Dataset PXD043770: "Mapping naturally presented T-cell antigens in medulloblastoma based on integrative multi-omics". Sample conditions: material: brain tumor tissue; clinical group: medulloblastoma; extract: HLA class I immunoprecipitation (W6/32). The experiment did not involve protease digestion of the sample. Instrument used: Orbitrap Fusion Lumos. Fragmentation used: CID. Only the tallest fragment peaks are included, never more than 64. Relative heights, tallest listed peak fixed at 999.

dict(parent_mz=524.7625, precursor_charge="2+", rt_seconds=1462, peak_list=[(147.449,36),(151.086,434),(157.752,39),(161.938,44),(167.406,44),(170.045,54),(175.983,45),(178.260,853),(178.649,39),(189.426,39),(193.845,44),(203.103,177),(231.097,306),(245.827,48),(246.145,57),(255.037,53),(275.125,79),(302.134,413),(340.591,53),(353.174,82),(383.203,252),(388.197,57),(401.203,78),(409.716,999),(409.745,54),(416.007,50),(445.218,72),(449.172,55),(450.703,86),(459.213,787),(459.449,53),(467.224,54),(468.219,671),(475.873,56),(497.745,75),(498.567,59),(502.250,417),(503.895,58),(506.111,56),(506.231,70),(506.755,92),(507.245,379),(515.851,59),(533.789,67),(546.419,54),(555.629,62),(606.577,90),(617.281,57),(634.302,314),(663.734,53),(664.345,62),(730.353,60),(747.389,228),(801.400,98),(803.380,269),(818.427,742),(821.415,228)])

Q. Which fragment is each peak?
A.
| m/z | ion |
|---|---|
| 409.716 | y7^2 |
| 459.213 | b8^2 |
| 818.427 | y7 |
| 502.250 | y4-H2O |
| 302.134 | b3 |
| 634.302 | y5 |
| 231.097 | b2 |
| 803.380 | b7 |
| 383.203 | y3 |
| 747.389 | y6 |
| 203.103 | a2 |
| 801.400 | y7-NH3 |
| 450.703 | b8-NH3^2 |
| 275.125 | int HH |
| 401.203 | y7-NH3^2 |
| 617.281 | y5-NH3 |
| 246.145 | y2 |

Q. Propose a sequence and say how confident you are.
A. TEALNHHNL
ID confidence: near certain, 99%